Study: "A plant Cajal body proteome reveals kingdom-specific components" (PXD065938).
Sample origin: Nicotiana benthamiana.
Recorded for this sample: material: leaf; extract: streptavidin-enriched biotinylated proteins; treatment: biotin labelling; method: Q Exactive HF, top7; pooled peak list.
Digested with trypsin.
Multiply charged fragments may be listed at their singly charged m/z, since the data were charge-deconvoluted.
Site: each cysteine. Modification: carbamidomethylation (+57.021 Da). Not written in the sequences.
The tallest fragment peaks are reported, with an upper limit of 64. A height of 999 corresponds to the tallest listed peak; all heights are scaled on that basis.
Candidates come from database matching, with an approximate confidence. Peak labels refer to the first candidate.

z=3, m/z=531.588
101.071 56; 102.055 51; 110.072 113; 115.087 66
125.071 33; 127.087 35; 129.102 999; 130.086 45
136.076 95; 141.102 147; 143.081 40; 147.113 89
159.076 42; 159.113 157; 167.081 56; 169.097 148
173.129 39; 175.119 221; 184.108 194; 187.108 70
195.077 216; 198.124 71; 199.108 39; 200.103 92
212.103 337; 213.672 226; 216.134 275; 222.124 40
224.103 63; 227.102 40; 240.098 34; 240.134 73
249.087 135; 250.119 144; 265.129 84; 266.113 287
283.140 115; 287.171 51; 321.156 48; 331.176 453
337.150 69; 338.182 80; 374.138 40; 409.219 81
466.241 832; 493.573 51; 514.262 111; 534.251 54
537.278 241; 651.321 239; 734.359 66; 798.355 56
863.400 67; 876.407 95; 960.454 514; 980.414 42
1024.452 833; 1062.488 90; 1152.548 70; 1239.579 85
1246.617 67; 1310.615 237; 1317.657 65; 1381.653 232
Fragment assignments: 175.12 -> y1 +R, 338.18 -> y2 +Y, 409.22 -> y3 +A, 466.24 -> y4 +G, 537.28 -> y5 +A, 651.32 -> y6 +N, 798.36 -> y7 +M[Oxidation], 1024.45 -> y9 +PE, 1152.55 -> y10 +K, 1239.58 -> y11 +S, 1310.62 -> y12 +A, 1381.65 -> y13 +A, 493.57 -> y14+++ +P, 212.10 -> b2 +NP, 283.14 -> b3 +A, 321.16 -> y2-NH3, 734.36 -> y7-CH4SO, 863.40 -> y8-CH4SO, 960.45 -> y9-CH4SO, 1246.62 -> y12-CH4SO, 1317.66 -> y13-CH4SO, 195.08 -> b2-NH3, 265.13 -> b3-H2O, 266.11 -> b3-NH3, 337.15 -> b4-NH3, 184.11 -> a2, 115.09 -> int AA-CO, 141.10 -> int PA-CO, 143.08 -> int AA, 159.08 -> int AS, 169.10 -> int PA, 198.12 -> int SK-H2O, 199.11 -> int PE-CO, 200.10 -> int AGA, 216.13 -> int SK, 227.10 -> int PE, 240.13 -> int PAA, 287.17 -> int ASK, 374.14 -> int PEM[Oxidation], 102.06 -> Imm-E, 136.08 -> Imm-Y
Ranking:
#1 NPAASKPEM[Oxidation]NAGAYR | 0.99
PTMs: oxidation on M9
Elemental formula: C66H105N21O23S
Theoretical neutral mass: 1591.7413 Da
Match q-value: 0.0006
Protein match: Mediator of RNA polymerase II transcription subunit 8 (LOC104224245, A0A1U7WAA0)
Location: 549-563
Neutral mass: 1591.742 Da
Residues the ladder does not order: P7-E8